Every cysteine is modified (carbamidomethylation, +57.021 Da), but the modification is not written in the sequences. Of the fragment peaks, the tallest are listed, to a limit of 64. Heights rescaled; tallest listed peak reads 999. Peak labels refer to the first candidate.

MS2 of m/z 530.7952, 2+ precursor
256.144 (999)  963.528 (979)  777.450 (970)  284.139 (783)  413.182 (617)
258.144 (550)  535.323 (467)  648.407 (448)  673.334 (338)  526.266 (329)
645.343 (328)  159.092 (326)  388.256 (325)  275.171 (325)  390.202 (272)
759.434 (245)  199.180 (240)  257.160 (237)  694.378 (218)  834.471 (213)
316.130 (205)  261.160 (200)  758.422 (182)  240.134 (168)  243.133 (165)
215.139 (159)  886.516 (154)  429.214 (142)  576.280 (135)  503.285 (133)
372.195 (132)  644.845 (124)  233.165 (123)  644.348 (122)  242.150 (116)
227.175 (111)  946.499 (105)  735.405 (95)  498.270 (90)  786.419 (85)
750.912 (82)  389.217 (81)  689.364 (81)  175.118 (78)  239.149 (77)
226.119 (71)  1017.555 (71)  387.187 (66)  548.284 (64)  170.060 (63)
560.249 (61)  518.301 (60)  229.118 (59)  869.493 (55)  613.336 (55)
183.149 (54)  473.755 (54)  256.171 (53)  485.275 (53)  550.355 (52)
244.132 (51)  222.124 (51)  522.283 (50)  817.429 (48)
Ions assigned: {"256.144": "a2", "963.528": "y7", "777.450": "y6", "284.139": "b2", "413.182": "b3", "258.144": "y2-NH3", "535.323": "y4", "648.407": "y5", "673.334": "b5", "526.266": "b4", "645.343": "a5", "159.092": "imm(W)", "388.256": "y3", "275.171": "y2", "390.202": "internal EIF", "759.434": "y6-H2O", "257.160": "y2-H2O", "316.130": "internal WE", "261.160": "internal IF", "758.422": "a6", "243.133": "internal EI", "215.139": "internal EI-CO", "429.214": "internal WEI", "576.280": "internal WEIF", "503.285": "internal EIFL", "233.165": "internal IF-CO", "242.150": "internal LQ", "946.499": "y7-NH3", "498.270": "a4", "786.419": "b6", "389.217": "internal FLQ", "518.301": "y4-NH3", "473.755": "y7-NH3^2", "522.283": "prec-NH3^2"}
ID: PWEIFLQK 0.99
Modifications: none | Formula: C53H77N11O12 | Precursor error: +0.5 ppm | Intensity explained: 79% | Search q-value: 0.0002 | Protein match: Small ribosomal subunit protein bS1 (rpsA, O67462) | Taxon: Aquifex aeolicus | Neutral mass: 1059.576 Da

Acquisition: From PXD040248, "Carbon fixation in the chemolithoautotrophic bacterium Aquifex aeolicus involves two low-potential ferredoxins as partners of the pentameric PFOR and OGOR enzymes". Source species: Aquifex aeolicus. Sample conditions: strain: VF5; material: cells; medium: SME mineral medium with thiosulfate under H2/CO2; time: late exponential phase; extract: total protein extract (5% SDS), S-Trap digestion. The digest was prepared with trypsin. Instrument = Q Exactive; fragmentation = HCD.